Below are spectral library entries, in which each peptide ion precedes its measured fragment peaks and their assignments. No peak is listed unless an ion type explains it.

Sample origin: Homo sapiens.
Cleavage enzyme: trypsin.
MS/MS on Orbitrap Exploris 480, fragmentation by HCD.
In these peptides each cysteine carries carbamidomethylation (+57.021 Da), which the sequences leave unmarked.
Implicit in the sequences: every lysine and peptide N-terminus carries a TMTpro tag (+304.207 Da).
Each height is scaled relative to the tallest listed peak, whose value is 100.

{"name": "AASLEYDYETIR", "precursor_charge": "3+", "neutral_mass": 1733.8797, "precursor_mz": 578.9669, "masses": [112.087, 136.076, 158.092, 175.119, 187.144, 213.087, 215.139, 231.097, 243.134, 251.103, 265.118, 271.176, 275.102, 279.098, 288.203, 293.113, 305.214, 348.257, 372.224, 376.151, 376.251, 389.251, 390.129, 394.161, 408.140, 419.294, 447.288, 500.282, 506.326, 516.310, 518.292, 534.320, 619.409, 629.394, 647.405, 681.356, 748.452, 776.447, 778.372, 779.357, 796.383, 959.447, 1070.480, 1088.491], "heights": [2, 100, 5, 24, 6, 2, 6, 2, 2, 12, 6, 6, 3, 8, 7, 5, 5, 5, 4, 2, 21, 17, 2, 3, 3, 2, 28, 4, 8, 29, 15, 61, 8, 8, 21, 37, 4, 19, 2, 2, 24, 16, 3, 6], "annotation": ["Imm-R-NH3", "Imm-Y", "y1-NH3", "y1", "int TI-CO", "int ET-H2O", "int TI", "int ET", "int LE", "int YD-CO", "int EY-CO", "y2-NH3", "int EY-H2O", "int YD", "y2", "int EY", "cleaved tag", "a1", "y3-NH3", "int YET-H2O", "b1", "y3", "int EYD-H2O", "int YET", "int EYD", "a2", "b2", "y4-H2O", "a3", "b3-H2O", "y4", "b3", "a4", "b4-H2O", "b4", "y5", "a5", "b5", "y6-H2O", "y6-NH3", "y6", "y7", "y8-H2O", "y8"]}
Posterior probability: 99%

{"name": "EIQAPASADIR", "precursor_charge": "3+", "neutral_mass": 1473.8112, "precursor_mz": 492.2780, "masses": [112.087, 141.102, 158.092, 169.097, 175.119, 256.129, 271.176, 274.103, 288.203, 305.214, 365.198, 386.203, 403.230, 406.262, 434.257, 442.193, 519.345, 547.341, 561.299, 632.336, 647.405, 675.400, 729.389, 746.437, 800.427], "heights": [4, 25, 9, 15, 40, 5, 6, 4, 90, 12, 4, 4, 3, 10, 100, 10, 9, 50, 19, 29, 6, 32, 40, 7, 9], "annotation": ["Imm-R-NH3", "int AP-CO", "y1-NH3", "int AP", "y1", "int PAS", "y2-NH3", "int SAD", "y2", "cleaved tag", "y7²⁺", "y3-NH3", "y3", "a1", "b1", "int PASAD", "a2", "b2", "y5", "y6", "a3", "b3", "y7", "b4", "y8"]}
Posterior probability: 99%